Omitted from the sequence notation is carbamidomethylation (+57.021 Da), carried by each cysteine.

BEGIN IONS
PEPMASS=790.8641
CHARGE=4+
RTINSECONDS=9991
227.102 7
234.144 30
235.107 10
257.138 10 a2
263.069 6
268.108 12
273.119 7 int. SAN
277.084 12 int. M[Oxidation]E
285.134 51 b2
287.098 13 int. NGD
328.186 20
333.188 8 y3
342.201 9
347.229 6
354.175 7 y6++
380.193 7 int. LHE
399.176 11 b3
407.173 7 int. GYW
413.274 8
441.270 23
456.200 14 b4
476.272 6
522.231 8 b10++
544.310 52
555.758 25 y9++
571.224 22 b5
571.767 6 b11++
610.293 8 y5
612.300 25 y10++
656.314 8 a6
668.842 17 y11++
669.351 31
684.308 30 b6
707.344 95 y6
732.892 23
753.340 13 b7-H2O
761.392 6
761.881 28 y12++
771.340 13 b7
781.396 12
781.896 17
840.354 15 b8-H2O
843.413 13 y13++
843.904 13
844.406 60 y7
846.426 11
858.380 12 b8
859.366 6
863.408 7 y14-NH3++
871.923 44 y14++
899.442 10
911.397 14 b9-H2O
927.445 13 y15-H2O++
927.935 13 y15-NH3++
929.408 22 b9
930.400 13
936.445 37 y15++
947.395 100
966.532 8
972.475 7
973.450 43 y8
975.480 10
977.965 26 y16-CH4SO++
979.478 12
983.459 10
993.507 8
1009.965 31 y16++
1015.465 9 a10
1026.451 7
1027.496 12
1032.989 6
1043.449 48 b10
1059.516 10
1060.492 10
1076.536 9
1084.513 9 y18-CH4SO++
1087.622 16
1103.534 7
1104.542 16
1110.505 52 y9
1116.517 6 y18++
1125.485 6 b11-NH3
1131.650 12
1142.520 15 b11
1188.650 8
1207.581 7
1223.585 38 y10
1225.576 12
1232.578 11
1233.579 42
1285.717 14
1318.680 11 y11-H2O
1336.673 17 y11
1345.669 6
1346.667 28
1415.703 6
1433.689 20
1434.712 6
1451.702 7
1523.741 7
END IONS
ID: FHNGDISSANVM[Oxidation]EGYWILHEHPNYTGR
Confidence: 99%
Other contenders: none found
Mods: oxidation on M12
Molecular formula: C140H198N40O43S
Calculated monoisotopic mass: 3159.4257 Da
Share of listed intensity explained: 57%
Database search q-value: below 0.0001
Protein's organism: Danio rerio
Precursor neutral mass: 3159.427 Da
Residues the ladder does not order: F1-H2, N23-Y24, T25-R27

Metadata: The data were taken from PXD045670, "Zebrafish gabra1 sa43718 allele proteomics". Sample: Danio rerio. TCA precipitation, PreOmics iST tryptic digestion, C18 nanoLC (180 min gradient), Q Exactive Plus DDA top10 positive mode, label-free spectral counts. Conditions of this sample: material: whole brain homogenate. The sample was digested using trypsin.